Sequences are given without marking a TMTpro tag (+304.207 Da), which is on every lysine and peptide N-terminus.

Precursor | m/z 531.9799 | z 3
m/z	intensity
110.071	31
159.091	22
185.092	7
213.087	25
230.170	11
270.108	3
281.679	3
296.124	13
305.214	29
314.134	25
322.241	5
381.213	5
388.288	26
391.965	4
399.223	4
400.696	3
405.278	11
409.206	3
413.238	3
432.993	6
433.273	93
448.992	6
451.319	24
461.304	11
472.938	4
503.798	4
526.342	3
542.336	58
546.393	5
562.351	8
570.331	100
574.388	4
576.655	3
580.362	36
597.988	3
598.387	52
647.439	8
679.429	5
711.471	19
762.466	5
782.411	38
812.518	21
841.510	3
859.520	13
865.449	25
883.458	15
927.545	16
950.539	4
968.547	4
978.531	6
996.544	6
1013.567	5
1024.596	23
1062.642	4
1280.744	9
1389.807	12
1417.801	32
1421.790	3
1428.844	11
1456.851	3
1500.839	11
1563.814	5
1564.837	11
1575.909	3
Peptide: QHPDTLKF
Assignment confidence: 0.50
Close rivals: QHPDTIKF, probability 0.50
These differ only by I and L, which have the same mass.
Ions assigned, taking the likeliest candidate: 110.071 = Imm-H, 185.092 = PD-CO internal, 213.087 = PD internal, 296.124 = PDT-H2O internal, 305.214 = cleaved tag, 314.134 = PDT internal, 405.278 = a1, 433.273 = b1, 503.798 = y6-H2O(2+), 542.336 = a2, 546.393 = LK internal, 570.331 = b2, 598.387 = y2, 647.439 = TLK internal, 711.471 = y3, 762.466 = DTLK internal, 782.411 = b4, 812.518 = y4, 859.520 = PDTLK internal, 865.449 = b5-H2O, 883.458 = b5, 927.545 = y5, 968.547 = a6, 978.531 = b6-H2O, 996.544 = b6, 1024.596 = y6, 1428.844 = b7

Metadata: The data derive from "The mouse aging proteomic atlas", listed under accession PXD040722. Organism: Mus musculus. Recorded for this sample: strain: C57BL/6J; genotype: wild type; mixed in run: ages 6, 15, 24 and 30 months. The enzyme used for digestion was trypsin. Data acquired on Orbitrap Fusion Lumos.